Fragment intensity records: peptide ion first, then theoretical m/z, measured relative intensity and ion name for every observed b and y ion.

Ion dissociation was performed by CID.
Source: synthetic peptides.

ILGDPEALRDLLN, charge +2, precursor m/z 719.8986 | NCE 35
227.175 7 b(2)
246.145 2 y(2)
284.197 2 b(3)
359.229 1 y(3)
399.224 22 b(4)
472.264 2 y(8)^2+
474.256 2 y(4)
496.277 1 b(5)
520.790 8 y(9)^2+
540.788 16 b(10)^2+
597.330 48 b(11)^2+
606.815 6 y(11)^2+
625.319 29 b(6)
630.357 12 y(5)
653.872 100 b(12)^2+
663.357 10 y(12)^2+
696.356 9 b(7)
743.441 6 y(6)
809.440 7 b(8)
814.478 4 y(7)
943.521 3 y(8)
965.541 5 b(9)
1040.573 50 y(9)
1080.568 9 b(10)
1155.600 2 y(10)
1193.652 24 b(11)
1212.622 19 y(11)
1306.737 4 b(12)

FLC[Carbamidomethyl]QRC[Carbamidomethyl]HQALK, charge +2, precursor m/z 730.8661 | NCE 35
260.197 2 y(2)
261.160 2 b(2)
331.234 6 y(3)
421.190 2 b(3)
459.293 4 y(4)
501.723 3 b(7)^2+
520.775 2 y(8)^2+
549.249 1 b(4)
565.753 41 b(8)^2+
596.352 4 y(5)
600.790 97 y(9)^2+
657.813 100 b(10)^2+
705.350 5 b(5)
756.382 5 y(6)
865.381 7 b(6)
912.483 4 y(7)
1002.440 23 b(7)
1040.542 2 y(8)
1130.498 17 b(8)
1200.573 4 y(9)
1201.535 10 b(9)
1314.619 3 b(10)

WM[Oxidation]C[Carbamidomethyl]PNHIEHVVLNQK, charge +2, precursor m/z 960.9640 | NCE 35
275.171 2 y(2)
334.122 7 b(2)
389.214 24 y(3)
483.772 2 y(8)^2+
494.153 10 b(3)
502.298 42 y(4)
591.205 1 b(4)
601.367 42 y(5)
608.844 3 y(10)^2+
611.250 4 b(9)^2+
660.784 13 b(10)^2+
665.865 3 y(11)^2+
700.435 15 y(6)
705.248 3 b(5)
710.318 20 b(11)^2+
714.391 15 y(12)^2+
766.860 17 b(12)^2+
794.407 78 y(13)^2+
823.882 36 b(13)^2+
837.494 37 y(7)
842.307 15 b(6)
867.924 10 y(14)^2+
887.911 100 b(14)^2+
955.391 1 b(7)
966.537 8 y(8)
1079.621 24 y(9)
1084.434 31 b(8)
1216.680 13 y(10)
1221.493 17 b(9)
1320.561 44 b(10)
1330.723 3 y(11)
1419.630 51 b(11)
1427.775 36 y(12)
1532.714 39 b(12)
1587.806 8 y(13)
1646.757 13 b(13)

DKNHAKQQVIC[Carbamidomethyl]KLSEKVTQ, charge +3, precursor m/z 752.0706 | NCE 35
244.129 10 b(2)
248.124 15 y(2)
347.193 5 y(3)
402.727 2 y(7)^2+
475.287 10 y(4)
495.231 10 b(4)
525.278 20 b(9)^2+
546.790 10 y(9)^2+
566.268 12 b(5)
581.820 25 b(10)^2+
603.332 8 y(10)^2+
604.330 18 y(5)
652.866 12 y(11)^2+
661.835 23 b(11)^2+
691.362 63 y(6)
694.363 43 b(6)
716.895 30 y(12)^2+
725.883 58 b(12)^2+
780.924 8 y(13)^2+
782.425 33 b(13)^2+
804.446 40 y(7)
822.422 2 b(7)
825.941 15 b(14)^2+
844.972 25 y(14)^2+
880.490 33 y(15)^2+
890.462 25 b(15)^2+
932.541 45 y(8)
949.020 33 y(16)^2+
950.480 10 b(8)
954.510 38 b(16)^2+
1004.044 100 b(17)^2+
1006.041 63 y(17)^2+
1049.549 10 b(9)
1054.568 100 b(18)^2+
1070.089 2 y(18)^2+
1092.572 30 y(9)
1162.633 18 b(10)
1205.656 12 y(10)

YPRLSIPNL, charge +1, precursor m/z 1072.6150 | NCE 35
343.198 5 y(3)
417.224 8 b(3)
456.282 1 y(4)
530.309 5 b(4)
617.341 12 b(5)
656.398 2 y(6)
730.425 30 b(6)
812.499 57 y(7)
827.477 2 b(7)
909.552 6 y(8)
941.520 100 b(8)

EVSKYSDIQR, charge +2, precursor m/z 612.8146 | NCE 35
175.119 2 y(1)
229.118 2 b(2)
303.178 5 y(2)
304.158 1 b(5)^2+
316.150 2 b(3)
416.262 68 y(3)
444.245 4 b(4)
455.243 19 y(7)^2+
498.759 74 y(8)^2+
525.759 1 b(9)^2+
531.289 9 y(4)
548.293 21 y(9)^2+
607.309 1 b(5)
618.321 42 y(5)
694.341 3 b(6)
781.384 100 y(6)
809.368 33 b(7)
909.479 9 y(7)
922.452 2 b(8)
996.511 22 y(8)
1050.510 3 b(9)

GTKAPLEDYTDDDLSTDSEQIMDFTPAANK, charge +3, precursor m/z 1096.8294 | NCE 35
332.193 5 y(3)
349.198 1 b(7)^2+
358.208 2 b(4)
403.230 1 y(4)
406.711 1 b(8)^2+
455.261 4 b(5)
488.243 3 b(9)^2+
497.737 1 y(9)^2+
500.283 59 y(5)
554.279 1 y(10)^2+
568.345 4 b(6)
596.280 1 b(11)^2+
601.330 25 y(6)
618.308 4 y(11)^2+
653.794 5 b(12)^2+
682.829 3 y(12)^2+
697.388 8 b(7)
711.307 2 b(13)^2+
726.345 2 y(13)^2+
748.399 32 y(7)
767.849 7 b(14)^2+
783.859 4 y(14)^2+
811.365 6 b(15)^2+
812.415 11 b(8)
834.383 15 y(15)^2+
861.889 11 b(16)^2+
863.426 49 y(8)
877.899 7 y(16)^2+
919.402 16 b(17)^2+
934.441 7 y(17)^2+
962.918 6 b(18)^2+
975.478 16 b(9)
991.954 12 y(18)^2+
994.466 100 y(9)
1027.440 17 b(19)^2+
1049.468 11 y(19)^2+
1076.526 21 b(10)
1107.550 27 y(10)
1148.011 37 b(21)^2+
1157.505 7 y(21)^2+
1191.553 12 b(11)
1213.531 6 b(22)^2+
1235.609 21 y(11)
1239.037 8 y(22)^2+
1271.045 11 b(23)^2+
1296.550 7 y(23)^2+
1306.580 15 b(12)
1344.579 36 b(24)^2+
1361.071 5 y(24)^2+
1364.651 17 y(12)
1395.103 42 b(25)^2+
1417.614 3 y(25)^2+
1421.607 11 b(13)
1443.629 6 b(26)^2+
1451.683 9 y(13)
1466.140 8 y(26)^2+
1479.148 13 b(27)^2+
1501.658 9 y(27)^2+
1514.666 3 b(28)^2+
1534.691 19 b(14)
1565.706 2 y(28)^2+
1566.710 10 y(14)
1571.688 11 b(29)^2+
1616.230 2 y(29)^2+
1621.723 8 b(15)
1667.758 4 y(15)
1722.771 4 b(16)
1754.790 8 y(16)
1837.797 4 b(17)
1982.901 1 y(18)

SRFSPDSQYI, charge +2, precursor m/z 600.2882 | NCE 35
244.140 1 b(2)
295.165 13 y(2)
391.209 1 b(3)
423.224 2 y(3)
453.209 4 b(8)^2+
478.241 10 b(4)
510.256 2 y(4)
534.741 100 b(9)^2+
690.321 3 b(6)
722.336 9 y(6)
777.353 4 b(7)
905.411 27 b(8)
956.436 2 y(8)
1068.474 8 b(9)

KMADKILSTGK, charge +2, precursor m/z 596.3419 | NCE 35
204.134 4 y(2)
260.143 4 b(2)
287.655 1 b(5)^2+
305.182 4 y(3)
309.695 5 y(6)^2+
331.180 3 b(3)
373.742 3 y(7)^2+
392.214 16 y(4)
400.739 1 b(7)^2+
431.256 3 y(8)^2+
444.255 2 b(8)^2+
446.207 29 b(4)
466.774 5 y(9)^2+
494.778 5 b(9)^2+
505.298 20 y(5)
523.289 10 b(10)^2+
532.294 100 y(10)^2+
574.302 20 b(5)
618.382 16 y(6)
687.386 8 b(6)
746.477 37 y(7)
800.470 16 b(7)
861.504 15 y(8)
887.502 4 b(8)
932.541 50 y(9)
988.550 5 b(9)
1045.571 14 b(10)
1063.582 50 y(10)

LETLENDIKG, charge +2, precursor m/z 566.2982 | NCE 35
204.134 14 y(2)
243.134 48 b(2)
317.218 22 y(3)
344.182 13 b(3)
432.245 6 y(4)
445.235 11 y(8)^2+
457.266 8 b(4)
509.756 8 y(9)^2+
528.782 3 b(9)^2+
546.288 14 y(5)
586.308 5 b(5)
675.331 30 y(6)
700.351 3 b(6)
788.415 17 y(7)
815.378 17 b(7)
889.463 100 y(8)
928.462 27 b(8)
1018.505 3 y(9)